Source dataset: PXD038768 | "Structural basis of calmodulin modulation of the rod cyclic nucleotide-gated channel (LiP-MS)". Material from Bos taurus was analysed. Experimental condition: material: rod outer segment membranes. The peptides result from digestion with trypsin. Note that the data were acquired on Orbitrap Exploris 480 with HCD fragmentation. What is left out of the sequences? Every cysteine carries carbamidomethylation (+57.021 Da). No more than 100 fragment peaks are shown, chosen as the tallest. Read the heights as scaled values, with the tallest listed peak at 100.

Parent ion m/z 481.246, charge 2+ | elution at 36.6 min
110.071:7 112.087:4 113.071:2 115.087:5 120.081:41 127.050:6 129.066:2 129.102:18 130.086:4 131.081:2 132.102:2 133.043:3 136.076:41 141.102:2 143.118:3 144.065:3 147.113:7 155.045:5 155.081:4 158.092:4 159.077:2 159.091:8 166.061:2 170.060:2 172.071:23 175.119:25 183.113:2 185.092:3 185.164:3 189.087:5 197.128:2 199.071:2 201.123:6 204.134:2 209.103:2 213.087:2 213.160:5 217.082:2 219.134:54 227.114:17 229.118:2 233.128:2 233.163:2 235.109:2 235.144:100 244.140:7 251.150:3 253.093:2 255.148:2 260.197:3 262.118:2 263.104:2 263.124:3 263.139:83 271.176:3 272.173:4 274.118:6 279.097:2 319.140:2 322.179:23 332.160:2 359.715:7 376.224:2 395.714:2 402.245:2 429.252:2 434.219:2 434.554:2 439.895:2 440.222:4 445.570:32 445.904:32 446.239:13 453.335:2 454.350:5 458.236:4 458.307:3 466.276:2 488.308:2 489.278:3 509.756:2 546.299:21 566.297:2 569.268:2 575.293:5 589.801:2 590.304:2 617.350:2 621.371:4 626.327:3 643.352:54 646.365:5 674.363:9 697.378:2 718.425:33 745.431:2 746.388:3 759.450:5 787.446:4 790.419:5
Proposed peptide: GNFPGSVQR
Est. probability: 99%
Backbone bonds with an ion: 6 of 8; Source protein: Retinal-specific phospholipid-transporting ATPase ABCA4 (ABCA4, F1MWM0); Taxon: Bos taurus; Precursor neutral mass: 960.477 Da
Marked peaks: 112.087 imm R-NH3 | 120.081 imm F | 155.045 b2-NH3 | 158.092 y1-NH3 | 172.071 b2 | 175.119 y1 | 319.140 b3 | 322.179 y6²⁺ | 395.714 y7²⁺ | 402.245 y3 | 489.278 y4 | 546.299 y5 | 626.327 y6-NH3 | 643.352 y6 | 790.419 y7